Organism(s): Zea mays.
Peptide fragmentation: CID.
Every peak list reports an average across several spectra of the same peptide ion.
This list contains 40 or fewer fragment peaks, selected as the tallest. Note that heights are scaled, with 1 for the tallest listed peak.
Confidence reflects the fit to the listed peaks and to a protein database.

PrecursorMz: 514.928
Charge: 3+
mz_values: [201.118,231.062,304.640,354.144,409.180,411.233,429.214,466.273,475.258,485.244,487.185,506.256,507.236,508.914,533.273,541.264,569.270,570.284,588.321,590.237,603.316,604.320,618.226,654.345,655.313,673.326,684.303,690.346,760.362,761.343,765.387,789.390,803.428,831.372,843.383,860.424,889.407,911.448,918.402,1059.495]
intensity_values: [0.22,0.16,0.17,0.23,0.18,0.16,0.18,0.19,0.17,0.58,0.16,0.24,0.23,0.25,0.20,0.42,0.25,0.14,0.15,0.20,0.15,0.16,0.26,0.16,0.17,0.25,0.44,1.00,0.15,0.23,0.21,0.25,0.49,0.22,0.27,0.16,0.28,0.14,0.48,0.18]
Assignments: 541.264 = y4, 654.345 = y5 +L, 911.448 = y7 +EQ, 485.244 = b4, 761.343 = b6 +FE, 889.407 = b7 +Q, 570.284 = b9++ +LH, 765.387 = y6-NH3, 354.144 = b3-H2O, 508.914 = precursor-H2O+++
Proposed sequence: HAYIFEQLHQEK (secure, 99%)
Modifications: none | Formula: C71H103N19O20 | Matched intensity: 26%